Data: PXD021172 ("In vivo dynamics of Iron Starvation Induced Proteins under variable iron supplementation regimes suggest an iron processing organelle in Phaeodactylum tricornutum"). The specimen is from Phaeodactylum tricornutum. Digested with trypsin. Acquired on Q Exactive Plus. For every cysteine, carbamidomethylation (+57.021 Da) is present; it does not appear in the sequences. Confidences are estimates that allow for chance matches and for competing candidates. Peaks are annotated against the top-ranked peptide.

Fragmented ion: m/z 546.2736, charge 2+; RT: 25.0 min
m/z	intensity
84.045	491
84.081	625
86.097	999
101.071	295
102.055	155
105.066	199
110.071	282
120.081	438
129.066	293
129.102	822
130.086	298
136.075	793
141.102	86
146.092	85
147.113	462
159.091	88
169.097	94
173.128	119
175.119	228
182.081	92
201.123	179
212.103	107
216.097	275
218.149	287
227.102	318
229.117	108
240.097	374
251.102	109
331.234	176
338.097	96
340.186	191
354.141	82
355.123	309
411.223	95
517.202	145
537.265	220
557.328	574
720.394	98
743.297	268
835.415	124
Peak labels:
147.113  y1
218.149  y2
331.234  y3
557.328  y5
720.394  y6
835.415  y7
129.102  y1-H2O
130.086  y1-NH3
201.123  y2-NH3
240.097  b2-NH3
354.141  b3-H2O
355.123  b3-NH3
517.202  b4-H2O
743.297  b6-H2O
101.071  a1
537.265  parent-H2O 2+
227.102  internal PE
340.186  internal PEI
411.223  internal PEIA
84.045  immonium E-H2O
84.081  immonium K-NH3
86.097  immonium L/I
102.055  immonium E
136.075  immonium Y
Match: QQDYPEIAK
Posterior probability: 0.99
Modifications: none
Chemical formula: C48H74N12O17
Matched intensity: 76%
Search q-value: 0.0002
Protein match: Thioredoxin domain-containing protein (PTTT1_LOCUS3362, A0A8J9WZQ0)
Taxon: Phaeodactylum tricornutum
Observed mass: 1090.533 Da